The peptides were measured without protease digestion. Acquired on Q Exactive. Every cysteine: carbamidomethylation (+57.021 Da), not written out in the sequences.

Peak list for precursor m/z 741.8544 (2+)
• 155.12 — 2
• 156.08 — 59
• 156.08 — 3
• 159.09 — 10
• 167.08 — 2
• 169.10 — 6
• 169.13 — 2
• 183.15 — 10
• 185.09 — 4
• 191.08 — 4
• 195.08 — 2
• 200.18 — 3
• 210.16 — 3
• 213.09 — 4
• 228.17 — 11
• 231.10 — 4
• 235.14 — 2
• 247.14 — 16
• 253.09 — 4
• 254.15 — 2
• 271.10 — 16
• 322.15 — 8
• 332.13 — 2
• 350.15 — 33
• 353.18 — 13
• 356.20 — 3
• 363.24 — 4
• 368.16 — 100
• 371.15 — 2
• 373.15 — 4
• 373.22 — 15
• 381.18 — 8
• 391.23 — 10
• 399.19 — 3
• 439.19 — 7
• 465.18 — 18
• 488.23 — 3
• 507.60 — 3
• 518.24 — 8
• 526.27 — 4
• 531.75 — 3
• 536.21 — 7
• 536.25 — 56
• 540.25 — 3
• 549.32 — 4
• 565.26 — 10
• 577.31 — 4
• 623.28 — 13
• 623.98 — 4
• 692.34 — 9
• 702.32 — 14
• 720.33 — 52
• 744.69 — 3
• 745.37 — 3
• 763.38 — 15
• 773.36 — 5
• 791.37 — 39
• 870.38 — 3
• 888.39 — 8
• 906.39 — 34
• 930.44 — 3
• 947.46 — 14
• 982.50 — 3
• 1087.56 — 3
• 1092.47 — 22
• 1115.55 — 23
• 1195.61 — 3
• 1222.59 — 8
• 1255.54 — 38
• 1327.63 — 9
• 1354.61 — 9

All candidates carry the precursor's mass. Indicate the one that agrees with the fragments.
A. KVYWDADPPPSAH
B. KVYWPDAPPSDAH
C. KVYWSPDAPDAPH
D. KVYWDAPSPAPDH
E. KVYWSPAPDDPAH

Answer: D (KVYWDAPSPAPDH). b and y ions with a match: 14 for A, 10 for B, 12 for C, 20 for D and 10 for E.

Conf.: 0.99
Assigned peaks: 368.16 -> y3 | 156.08 -> y1 | 536.25 -> y5 | 720.33 -> y7 | 791.37 -> y8 | 1255.54 -> y11 | 906.39 -> y9 | 350.15 -> y3-H2O | 1115.55 -> b10 | 1092.47 -> y10 | 465.18 -> int(YWD) | 271.10 -> y2 | 373.22 -> b3-H2O | 763.38 -> b6 | 702.32 -> y7-H2O | 947.46 -> b8 | 623.28 -> y6 | 353.18 -> int(APSP) | 228.17 -> b2 | 159.09 -> imm(W) | 391.23 -> b3 | 565.26 -> int(PSPAPD) | 1354.61 -> y12 | 692.34 -> b5 | 1327.63 -> b12 | 518.24 -> y5-H2O | 381.18 -> int(PAPD) | 888.39 -> y9-H2O | 536.21 -> int(YWDA) | 439.19 -> y4 | 169.10 -> int(AP) | 773.36 -> y8-H2O | 253.09 -> y2-H2O | 549.32 -> a4 | 577.31 -> b4 | 213.09 -> int(PD) | 185.09 -> int(PS) | 373.15 -> int(WDA) | 363.24 -> a3 | 1087.56 -> a10 | 930.44 -> b8-NH3 | 210.16 -> b2-H2O | 745.37 -> b6-H2O | 200.18 -> a2 | 371.15 -> int(DAPS) | 167.08 -> int(PS-H2O)